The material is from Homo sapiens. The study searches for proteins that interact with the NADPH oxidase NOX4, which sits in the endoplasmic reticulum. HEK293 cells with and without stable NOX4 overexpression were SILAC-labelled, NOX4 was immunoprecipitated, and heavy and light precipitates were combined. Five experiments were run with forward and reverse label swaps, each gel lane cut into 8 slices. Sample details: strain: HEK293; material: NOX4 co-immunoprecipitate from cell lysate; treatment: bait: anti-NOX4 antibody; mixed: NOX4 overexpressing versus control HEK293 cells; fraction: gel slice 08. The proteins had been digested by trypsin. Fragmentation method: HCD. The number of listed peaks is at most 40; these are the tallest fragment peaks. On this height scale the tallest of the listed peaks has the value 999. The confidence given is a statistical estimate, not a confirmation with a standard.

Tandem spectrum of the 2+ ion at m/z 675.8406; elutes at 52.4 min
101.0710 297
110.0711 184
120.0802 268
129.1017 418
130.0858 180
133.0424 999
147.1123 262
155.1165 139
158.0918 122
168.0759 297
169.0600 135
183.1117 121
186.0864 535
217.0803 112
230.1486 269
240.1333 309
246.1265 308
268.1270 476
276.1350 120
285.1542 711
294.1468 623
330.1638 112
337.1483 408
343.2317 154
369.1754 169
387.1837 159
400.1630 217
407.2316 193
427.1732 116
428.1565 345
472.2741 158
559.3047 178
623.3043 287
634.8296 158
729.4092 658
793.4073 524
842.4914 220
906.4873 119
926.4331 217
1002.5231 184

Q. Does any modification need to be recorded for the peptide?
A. Yes, the following: carbamidomethylation on C4 and oxidation on M11.

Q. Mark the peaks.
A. 101.07 a1 | 129.10 y1-H2O | 130.09 y1-NH3 | 133.04 immonium C(cam) | 147.11 y1 | 158.09 a2 | 168.08 b2-H2O | 169.06 b2-NH3 | 186.09 b2 | 217.08 int SE | 230.15 y2-CH4SO | 268.13 b3-NH3 | 276.14 y2-H2O | 285.15 b3 | 294.15 y2 | 330.16 int LSE | 343.23 y3-CH4SO | 387.18 int GLSE | 407.23 y3 | 427.17 b4-H2O | 428.16 b4-NH3 | 472.27 y4-CH4SO | 559.30 y5-CH4SO | 623.30 y5 | 729.41 y7-CH4SO | 793.41 y7 | 842.49 y8-CH4SO | 906.49 y8 | 926.43 b9-H2O | 1002.52 y9-CH4SO

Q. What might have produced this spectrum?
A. QGVC[Carbamidomethyl]IGLSEIM[Oxidation]K (confidence 99%)

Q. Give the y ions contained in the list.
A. y1, y2, y3, y5, y7 and y8.